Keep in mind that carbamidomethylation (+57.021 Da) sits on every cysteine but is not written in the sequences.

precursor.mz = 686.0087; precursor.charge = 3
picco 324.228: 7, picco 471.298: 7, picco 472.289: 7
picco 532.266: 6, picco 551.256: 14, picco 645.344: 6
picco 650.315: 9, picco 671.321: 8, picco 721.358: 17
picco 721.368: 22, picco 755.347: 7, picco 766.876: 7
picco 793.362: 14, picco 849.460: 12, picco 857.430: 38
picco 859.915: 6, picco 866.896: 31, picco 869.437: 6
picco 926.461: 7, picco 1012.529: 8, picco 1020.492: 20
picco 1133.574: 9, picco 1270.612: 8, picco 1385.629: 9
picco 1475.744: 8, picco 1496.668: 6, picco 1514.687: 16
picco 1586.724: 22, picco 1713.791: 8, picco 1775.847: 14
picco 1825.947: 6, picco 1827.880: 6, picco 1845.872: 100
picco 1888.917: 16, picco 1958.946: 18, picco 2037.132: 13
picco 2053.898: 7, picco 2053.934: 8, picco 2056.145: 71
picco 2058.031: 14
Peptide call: PIIFAEDEEYKAVNFDR (confidence 99%)
Mods: none | Theoretical neutral mass: 2054.9949 Da | Intensity explained: 46% | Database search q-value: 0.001 | Measured neutral mass: 2055.004 Da
Labelled peaks:
* 324.228 = b3
* 471.298 = b4
* 551.256 = y4
* 650.315 = y5
* 721.358 = y6
* 793.362 = y13(2+)
* 849.460 = y7
* 866.896 = y14(2+)
* 1012.529 = y8
* 1270.612 = y10
* 1385.629 = y11
* 1496.668 = y12-H2O
* 1514.687 = y12
* 1827.880 = y15-H2O
* 1845.872 = y15
* 1958.946 = y16

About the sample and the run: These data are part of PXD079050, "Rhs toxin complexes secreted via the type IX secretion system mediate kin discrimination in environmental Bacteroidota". Origin (species): Chryseobacterium nematophagum. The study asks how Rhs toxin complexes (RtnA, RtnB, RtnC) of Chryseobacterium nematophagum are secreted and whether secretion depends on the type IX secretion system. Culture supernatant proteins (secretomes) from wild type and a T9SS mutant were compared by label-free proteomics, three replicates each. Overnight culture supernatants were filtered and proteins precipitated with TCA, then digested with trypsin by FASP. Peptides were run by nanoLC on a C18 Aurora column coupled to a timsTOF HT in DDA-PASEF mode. Proteolytic enzyme: trypsin. Data were collected on timsTOF HT.